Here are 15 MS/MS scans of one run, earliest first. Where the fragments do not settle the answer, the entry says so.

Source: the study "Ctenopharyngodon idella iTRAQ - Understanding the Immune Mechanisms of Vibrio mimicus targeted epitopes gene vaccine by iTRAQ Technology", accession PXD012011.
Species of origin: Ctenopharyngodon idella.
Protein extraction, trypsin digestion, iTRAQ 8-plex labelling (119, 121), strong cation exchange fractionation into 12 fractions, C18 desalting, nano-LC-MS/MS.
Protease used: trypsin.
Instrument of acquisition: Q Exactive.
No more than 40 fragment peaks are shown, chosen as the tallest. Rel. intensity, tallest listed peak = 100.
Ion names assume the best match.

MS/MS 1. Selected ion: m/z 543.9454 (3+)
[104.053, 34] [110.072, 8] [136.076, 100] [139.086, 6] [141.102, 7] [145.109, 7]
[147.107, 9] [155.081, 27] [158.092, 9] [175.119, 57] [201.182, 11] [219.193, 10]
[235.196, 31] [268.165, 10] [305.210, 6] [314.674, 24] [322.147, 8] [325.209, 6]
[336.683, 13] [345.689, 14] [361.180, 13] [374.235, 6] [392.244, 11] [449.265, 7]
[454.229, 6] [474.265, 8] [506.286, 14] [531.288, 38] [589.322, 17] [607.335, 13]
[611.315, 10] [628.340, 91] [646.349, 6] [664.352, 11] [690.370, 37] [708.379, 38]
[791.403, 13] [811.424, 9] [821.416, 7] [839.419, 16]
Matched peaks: y(1) at 175.119 | y(3) at 361.180 | y(4) at 474.265 | y(5) at 531.288 | y(6) at 628.340 | y(6)²⁺ at 314.674 | y(7) at 791.403 | b(1) at 392.244 | b(2) at 449.265 | b(3) at 506.286 | b(4) at 607.335 | b(5) at 708.379 | b(6) at 839.419 | y(1)-NH3 at 158.092 | y(6)-NH3 at 611.315 | b(4)-H2O at 589.322 | b(5)-H2O at 690.370 | b(6)-H2O at 821.416 | a(6) at 811.424 | int PG at 155.081 | int PGI at 268.165 | int PGIAD at 454.229 | imm M at 104.053 | imm Y at 136.076 | intact tag at 305.210
Suggested sequence: (+304.21)-SGGTTMYPGIADR, almost certain
Calculated mass: 1628.8135 Da | Error: +0.5 ppm

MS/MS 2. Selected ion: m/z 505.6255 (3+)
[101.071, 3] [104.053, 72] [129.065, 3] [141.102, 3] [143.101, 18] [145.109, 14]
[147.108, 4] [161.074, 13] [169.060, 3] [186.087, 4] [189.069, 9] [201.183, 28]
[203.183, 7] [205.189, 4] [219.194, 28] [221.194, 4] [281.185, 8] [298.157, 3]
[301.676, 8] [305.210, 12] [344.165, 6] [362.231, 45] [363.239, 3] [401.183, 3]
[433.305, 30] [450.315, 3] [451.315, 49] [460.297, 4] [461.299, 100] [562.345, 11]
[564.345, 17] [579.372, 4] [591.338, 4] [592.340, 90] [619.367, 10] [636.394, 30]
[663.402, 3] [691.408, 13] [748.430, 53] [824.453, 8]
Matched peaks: y(1) at 451.315 | y(2) at 579.372 | y(3) at 636.394 | y(5) at 824.453 | b(1) at 362.231 | b(2) at 461.299 | b(3) at 592.340 | b(4) at 691.408 | b(5) at 748.430 | y(2)-NH3 at 562.345 | y(3)-NH3 at 619.367 | a(2) at 433.305 | a(3) at 564.345 | int GM-CO at 161.074 | int GQ at 186.087 | int GM at 189.069 | imm Q at 101.071 | imm M at 104.053 | intact tag at 305.210
Suggested sequence: (+304.21)-GVMVGMGQK(+304.21), almost certain
Calculated mass: 1513.8570 Da | Error: -1.5 ppm

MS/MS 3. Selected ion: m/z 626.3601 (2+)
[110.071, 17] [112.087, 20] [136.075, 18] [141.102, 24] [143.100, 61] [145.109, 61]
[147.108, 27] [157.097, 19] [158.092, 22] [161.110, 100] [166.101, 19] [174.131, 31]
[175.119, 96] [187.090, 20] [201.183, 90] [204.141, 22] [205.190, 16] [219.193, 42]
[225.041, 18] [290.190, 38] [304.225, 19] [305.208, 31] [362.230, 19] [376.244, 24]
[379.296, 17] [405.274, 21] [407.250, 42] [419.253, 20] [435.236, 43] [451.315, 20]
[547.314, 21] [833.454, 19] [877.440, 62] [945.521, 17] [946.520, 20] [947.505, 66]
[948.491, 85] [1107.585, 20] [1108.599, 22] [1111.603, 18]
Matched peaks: y(1) at 175.119 | y(7) at 833.454 | b(1) at 419.253 | b(2) at 547.314 | y(1)-NH3 at 158.092 | imm R-NH3 at 112.087
Suggested sequence: (+304.21)-NQIQAAFR, about even

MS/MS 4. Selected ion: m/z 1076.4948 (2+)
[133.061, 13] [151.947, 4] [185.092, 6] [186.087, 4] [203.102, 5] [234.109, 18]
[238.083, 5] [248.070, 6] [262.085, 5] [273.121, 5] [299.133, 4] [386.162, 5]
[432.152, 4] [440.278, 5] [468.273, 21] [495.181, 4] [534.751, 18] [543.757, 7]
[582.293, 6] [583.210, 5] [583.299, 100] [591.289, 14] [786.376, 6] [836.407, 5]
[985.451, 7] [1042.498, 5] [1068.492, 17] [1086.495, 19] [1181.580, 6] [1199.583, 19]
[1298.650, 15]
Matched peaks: y(1) at 133.061 | y(2) at 234.109 | y(4) at 495.181 | b(1) at 468.273 | b(2) at 583.299 | b(6) at 985.451 | b(7) at 1086.495 | b(8) at 1199.583 | b(9) at 1298.650 | b(5)-H2O at 836.407 | b(7)-H2O at 1068.492 | b(8)-H2O at 1181.580 | a(1) at 440.278 | int PS at 185.092 | int NA at 186.087 | int TT at 203.102 | int SC(+57.02) at 248.070 | int C(+57.02)T at 262.085
Suggested sequence: (+304.21)-YDPSSMTIVSNASC(+57.02)TTN, almost certain
Calculated mass: 2150.9767 Da | Error: -0.8 ppm

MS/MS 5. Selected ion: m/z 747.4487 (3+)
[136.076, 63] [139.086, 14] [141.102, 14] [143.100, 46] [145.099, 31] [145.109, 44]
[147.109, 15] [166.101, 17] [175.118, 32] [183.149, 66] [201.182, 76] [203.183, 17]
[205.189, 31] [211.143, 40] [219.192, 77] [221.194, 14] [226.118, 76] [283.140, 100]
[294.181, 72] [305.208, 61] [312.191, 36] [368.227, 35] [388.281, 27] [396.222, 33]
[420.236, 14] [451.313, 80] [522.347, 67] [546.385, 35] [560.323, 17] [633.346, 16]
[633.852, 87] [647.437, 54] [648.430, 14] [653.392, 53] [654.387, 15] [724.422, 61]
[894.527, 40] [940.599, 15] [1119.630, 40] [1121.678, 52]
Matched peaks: y(1) at 451.313 | y(2) at 522.347 | y(3) at 653.392 | y(4) at 724.422 | y(6) at 894.527 | y(8) at 1119.630 | y(8)²⁺ at 560.323 | b(2) at 546.385 | b(3) at 647.437 | b(7) at 1121.678 | y(9)-NH3²⁺ at 633.346 | b(6)-H2O at 940.599 | int PQGL at 396.222 | imm Y at 136.076 | intact tag at 305.208
Suggested sequence: K(+304.21)LTPITYPQGLAMAK(+304.21), highly likely
Calculated mass: 2239.3224 Da | Error: +0.8 ppm

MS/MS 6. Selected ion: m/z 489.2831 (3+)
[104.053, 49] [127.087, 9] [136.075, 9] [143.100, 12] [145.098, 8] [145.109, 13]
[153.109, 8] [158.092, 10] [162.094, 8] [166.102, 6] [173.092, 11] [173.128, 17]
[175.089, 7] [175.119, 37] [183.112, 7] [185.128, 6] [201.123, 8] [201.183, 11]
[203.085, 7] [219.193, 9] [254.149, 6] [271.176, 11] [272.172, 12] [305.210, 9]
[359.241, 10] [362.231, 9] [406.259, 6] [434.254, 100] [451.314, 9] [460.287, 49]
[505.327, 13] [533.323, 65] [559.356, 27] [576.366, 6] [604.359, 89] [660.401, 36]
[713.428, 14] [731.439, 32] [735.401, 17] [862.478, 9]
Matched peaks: y(1) at 175.119 | y(3) at 359.241 | y(4) at 460.287 | y(5) at 559.356 | y(6) at 660.401 | y(7) at 731.439 | y(8) at 862.478 | b(1) at 434.254 | b(2) at 533.323 | b(3) at 604.359 | b(4) at 735.401 | y(1)-NH3 at 158.092 | y(2)-NH3 at 271.176 | y(7)-H2O at 713.428 | a(1) at 406.259 | a(2) at 505.327 | a(3) at 576.366 | int AT-CO at 145.098 | int AT at 173.092 | int TV-CO at 173.128 | int AM-CO at 175.089 | int TV-H2O at 183.112 | int AL at 185.128 | int TV at 201.123 | int AM at 203.085 | imm M at 104.053 | intact tag at 305.210
Suggested sequence: (+304.21)-EVAMATVTALR, almost certain
Calculated mass: 1464.8277 Da | Error: -0.2 ppm

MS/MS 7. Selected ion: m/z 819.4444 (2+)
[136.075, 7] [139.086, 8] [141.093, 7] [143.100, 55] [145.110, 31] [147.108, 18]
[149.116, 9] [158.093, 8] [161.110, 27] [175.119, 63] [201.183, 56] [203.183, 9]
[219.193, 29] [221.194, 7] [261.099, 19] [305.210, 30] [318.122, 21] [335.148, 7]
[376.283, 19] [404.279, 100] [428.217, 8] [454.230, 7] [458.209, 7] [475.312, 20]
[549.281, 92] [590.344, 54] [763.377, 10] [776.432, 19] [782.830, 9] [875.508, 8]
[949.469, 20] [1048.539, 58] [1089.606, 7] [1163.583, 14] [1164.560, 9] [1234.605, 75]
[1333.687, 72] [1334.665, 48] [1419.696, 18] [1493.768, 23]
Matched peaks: y(1) at 175.119 | y(2) at 335.148 | y(4) at 549.281 | y(6) at 763.377 | y(8) at 949.469 | y(9) at 1048.539 | y(10) at 1163.583 | y(11) at 1234.605 | b(1) at 404.279 | b(2) at 475.312 | b(3) at 590.344 | b(5) at 776.432 | b(6) at 875.508 | b(8) at 1089.606 | y(1)-NH3 at 158.093 | y(2)-NH3 at 318.122 | a(1) at 376.283 | intact tag at 305.210
Suggested sequence: (+304.21)-VADVSVVDLTC(+57.02)R, almost certain
Calculated mass: 1636.8761 Da | Error: -1.1 ppm

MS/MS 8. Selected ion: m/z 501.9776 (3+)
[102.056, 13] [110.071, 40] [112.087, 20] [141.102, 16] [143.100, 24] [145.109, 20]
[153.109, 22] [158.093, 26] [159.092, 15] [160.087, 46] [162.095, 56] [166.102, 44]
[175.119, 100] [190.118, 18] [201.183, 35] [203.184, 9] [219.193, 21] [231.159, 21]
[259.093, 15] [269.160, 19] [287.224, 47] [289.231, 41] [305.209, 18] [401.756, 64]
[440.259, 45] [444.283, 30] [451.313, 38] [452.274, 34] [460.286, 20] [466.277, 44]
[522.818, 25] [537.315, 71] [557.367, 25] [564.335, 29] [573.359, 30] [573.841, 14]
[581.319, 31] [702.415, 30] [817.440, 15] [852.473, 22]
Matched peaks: y(1) at 175.119 | y(4) at 460.286 | y(6) at 702.415 | b(1)²⁺ at 231.159 | b(4)²⁺ at 401.756 | b(5)²⁺ at 466.277 | b(6)²⁺ at 522.818 | y(1)-NH3 at 158.093 | b(7)-H2O²⁺ at 564.335 | imm E at 102.056 | imm R-NH3 at 112.087 | intact tag at 305.209
Suggested sequence: (+304.21)-RVLD(+14.02)ELTLAR, less likely; else (+304.21)-R(+14.02)VLDELTLAR, less likely
The doubt is over which residue is modified.

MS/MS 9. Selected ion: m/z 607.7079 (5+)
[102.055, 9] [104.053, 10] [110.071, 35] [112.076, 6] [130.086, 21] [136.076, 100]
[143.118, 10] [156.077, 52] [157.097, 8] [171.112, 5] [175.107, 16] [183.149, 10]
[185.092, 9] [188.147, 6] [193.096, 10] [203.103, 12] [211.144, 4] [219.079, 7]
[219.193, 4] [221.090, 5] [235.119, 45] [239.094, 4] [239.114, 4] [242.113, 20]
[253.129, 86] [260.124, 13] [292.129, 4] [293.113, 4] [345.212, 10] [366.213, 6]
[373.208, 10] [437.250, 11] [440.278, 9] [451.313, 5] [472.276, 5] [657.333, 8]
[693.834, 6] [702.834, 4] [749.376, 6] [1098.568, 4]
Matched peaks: y(1) at 156.077 | y(2) at 253.129 | y(3) at 366.213 | y(4) at 437.250 | y(6) at 657.333 | y(2)-H2O at 235.119 | int GI-CO at 143.118 | int GV at 157.097 | int GI at 171.112 | int PI-CO at 183.149 | int GY-CO at 193.096 | int PI at 211.144 | int GY at 221.090 | int TH at 239.114 | int GYA at 292.129 | int YE at 293.113 | imm E at 102.055 | imm M at 104.053 | imm H at 110.071 | imm Y at 136.076
Suggested sequence: (+304.21)-TTGIVMDSGDGVTHTVPIYEGYALPH, about even

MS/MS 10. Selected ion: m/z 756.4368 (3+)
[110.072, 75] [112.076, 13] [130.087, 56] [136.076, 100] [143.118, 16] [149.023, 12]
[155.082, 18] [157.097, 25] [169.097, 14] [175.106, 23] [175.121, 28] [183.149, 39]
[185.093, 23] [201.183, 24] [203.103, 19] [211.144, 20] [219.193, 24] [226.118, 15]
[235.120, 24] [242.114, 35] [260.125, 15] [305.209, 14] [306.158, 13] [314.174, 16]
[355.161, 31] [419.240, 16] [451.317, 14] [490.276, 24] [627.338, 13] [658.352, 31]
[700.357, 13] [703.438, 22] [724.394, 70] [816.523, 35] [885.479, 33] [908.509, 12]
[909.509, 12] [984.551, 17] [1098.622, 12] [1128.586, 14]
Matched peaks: y(1) at 175.121 | y(6) at 658.352 | y(8) at 885.479 | y(9) at 984.551 | b(4) at 703.438 | b(5) at 816.523
Suggested sequence: K(+304.21)GVNLPGAELVNLPAVSER, more likely than not; else (+304.21)-KGVNLPGAELVNLPAVSER, less likely
The doubt is over which residue is modified.

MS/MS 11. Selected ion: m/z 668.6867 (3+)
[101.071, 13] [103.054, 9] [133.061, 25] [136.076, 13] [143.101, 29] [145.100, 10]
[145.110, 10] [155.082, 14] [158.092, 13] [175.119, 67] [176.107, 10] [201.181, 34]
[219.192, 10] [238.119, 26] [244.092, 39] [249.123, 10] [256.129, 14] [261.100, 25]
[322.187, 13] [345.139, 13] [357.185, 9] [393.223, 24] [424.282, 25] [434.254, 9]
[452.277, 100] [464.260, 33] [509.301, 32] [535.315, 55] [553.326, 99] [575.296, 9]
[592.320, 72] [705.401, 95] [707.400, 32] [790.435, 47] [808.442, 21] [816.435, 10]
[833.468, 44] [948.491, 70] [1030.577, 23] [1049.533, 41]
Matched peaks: y(1) at 175.119 | y(2) at 322.187 | y(3) at 393.223 | y(4) at 464.260 | y(5) at 592.320 | y(6) at 705.401 | y(7) at 833.468 | y(8) at 948.491 | y(9) at 1049.533 | b(1) at 452.277 | b(2) at 553.326 | b(4) at 707.400 | b(5) at 808.442 | y(1)-NH3 at 158.092 | y(5)-NH3 at 575.296 | y(7)-NH3 at 816.435 | b(2)-H2O at 535.315 | b(5)-H2O at 790.435 | a(1) at 424.282 | int PG at 155.082 | int TPG-H2O at 238.119 | int N(+0.98)Q at 244.092 | int TF at 249.123 | int TPG at 256.129 | int TN(+0.98)Q at 345.139 | imm Q at 101.071
Suggested sequence: (+304.21)-FTPGTFTN(+0.98)QIQAAFR, almost certain
Calculated mass: 2003.0419 Da | Error: -1.8 ppm

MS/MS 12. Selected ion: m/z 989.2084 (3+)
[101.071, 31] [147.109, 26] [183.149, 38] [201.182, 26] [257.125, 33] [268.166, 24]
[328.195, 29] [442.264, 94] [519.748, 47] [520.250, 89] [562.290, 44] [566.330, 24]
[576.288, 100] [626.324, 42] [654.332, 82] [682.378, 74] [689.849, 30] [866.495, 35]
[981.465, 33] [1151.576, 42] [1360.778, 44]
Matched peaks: y(3) at 682.378 | y(5) at 866.495 | y(11) at 1360.778 | b(1) at 442.264 | b(6) at 981.465 | b(7)²⁺ at 519.748 | b(8) at 1151.576 | b(8)²⁺ at 576.288 | b(10)²⁺ at 654.332 | b(11)²⁺ at 689.849 | imm Q at 101.071
Suggested sequence: (+304.21)-HFYGGN(+0.98)GIVGAQVPLGAGVALAC(+57.02)K(+304.21), more likely than not

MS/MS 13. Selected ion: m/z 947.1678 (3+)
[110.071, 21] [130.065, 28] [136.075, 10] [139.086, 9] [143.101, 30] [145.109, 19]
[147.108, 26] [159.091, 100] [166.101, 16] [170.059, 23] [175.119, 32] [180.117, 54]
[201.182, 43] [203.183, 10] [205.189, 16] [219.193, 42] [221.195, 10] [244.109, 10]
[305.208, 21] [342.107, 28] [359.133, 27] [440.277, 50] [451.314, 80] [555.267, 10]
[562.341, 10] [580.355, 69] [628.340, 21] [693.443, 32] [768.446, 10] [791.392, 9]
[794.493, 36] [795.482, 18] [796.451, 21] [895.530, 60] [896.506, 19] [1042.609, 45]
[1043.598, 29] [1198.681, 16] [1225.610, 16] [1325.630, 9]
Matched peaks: y(1) at 451.314 | y(2) at 580.355 | y(3) at 693.443 | y(4) at 794.493 | y(5) at 895.530 | y(6) at 1042.609 | y(8) at 1198.681 | b(5) at 791.392 | b(9) at 1225.610 | y(2)-H2O at 562.341 | imm Y at 136.075 | imm W at 159.091 | intact tag at 305.208
Suggested sequence: (+304.21)-WGDAGATYVVESTGVFTTIEK(+304.21), highly likely
Calculated mass: 2838.4901 Da | Error: -3.0 ppm

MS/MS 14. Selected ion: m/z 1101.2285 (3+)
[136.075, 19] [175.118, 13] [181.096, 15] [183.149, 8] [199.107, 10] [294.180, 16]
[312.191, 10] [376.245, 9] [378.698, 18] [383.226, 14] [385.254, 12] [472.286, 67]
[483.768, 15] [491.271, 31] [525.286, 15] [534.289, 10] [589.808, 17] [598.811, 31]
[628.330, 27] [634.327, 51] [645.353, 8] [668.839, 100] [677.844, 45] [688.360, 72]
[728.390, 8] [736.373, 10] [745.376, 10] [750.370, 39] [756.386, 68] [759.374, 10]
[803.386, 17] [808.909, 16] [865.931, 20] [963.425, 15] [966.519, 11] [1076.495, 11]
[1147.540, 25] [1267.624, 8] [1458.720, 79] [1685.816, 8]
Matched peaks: y(1) at 175.118 | y(3) at 385.254 | y(4) at 472.286 | y(6) at 688.360 | y(7) at 803.386 | y(8) at 963.425 | y(9) at 1076.495 | y(10) at 1147.540 | y(13) at 1458.720 | b(1) at 376.245 | b(2) at 491.271 | b(3) at 628.330 | b(4) at 756.386 | b(4)²⁺ at 378.698 | b(6) at 966.519 | b(6)²⁺ at 483.768 | b(7)²⁺ at 534.289 | b(8)²⁺ at 598.811 | b(9)²⁺ at 634.327 | b(10)²⁺ at 677.844 | b(11)²⁺ at 759.374 | b(12)²⁺ at 808.909 | b(13)²⁺ at 865.931 | b(7)-H2O²⁺ at 525.286 | b(8)-H2O²⁺ at 589.808 | b(10)-H2O²⁺ at 668.839 | b(11)-H2O²⁺ at 750.370 | a(4) at 728.390 | int PT-H2O at 181.096 | int PT at 199.107 | int PLT-H2O at 294.180 | int PLT at 312.191 | int PTIA at 383.226 | imm Y at 136.075
Suggested sequence: (+304.21)-ADHQPLTEASYVNIPTIALC(+57.02)N(+0.98)TDSPLR, more likely than not; else (+304.21)-ADHQPLTEASYVNLPTIALC(+57.02)N(+0.98)TDSPLR, less likely
I/L variants: identical fragment masses.

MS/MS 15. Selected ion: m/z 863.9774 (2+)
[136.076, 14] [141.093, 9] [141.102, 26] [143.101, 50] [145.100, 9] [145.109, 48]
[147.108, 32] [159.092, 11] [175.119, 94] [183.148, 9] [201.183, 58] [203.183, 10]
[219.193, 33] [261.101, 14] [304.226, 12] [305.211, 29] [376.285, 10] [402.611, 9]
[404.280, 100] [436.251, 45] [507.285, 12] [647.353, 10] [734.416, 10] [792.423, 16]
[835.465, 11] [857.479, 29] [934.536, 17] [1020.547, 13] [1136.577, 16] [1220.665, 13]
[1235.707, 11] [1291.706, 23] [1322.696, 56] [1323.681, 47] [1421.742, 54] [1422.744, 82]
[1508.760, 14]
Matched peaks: y(1) at 175.119 | y(6) at 734.416 | y(7) at 835.465 | y(8) at 934.536 | y(10) at 1136.577 | b(1) at 404.280 | b(4) at 792.423 | a(1) at 376.285 | imm W at 159.092 | intact tag at 305.211
Suggested sequence: (+304.21)-VWSDVTPLTFTR via the M+1 peak, almost certain
Calculated mass: 1724.9404 Da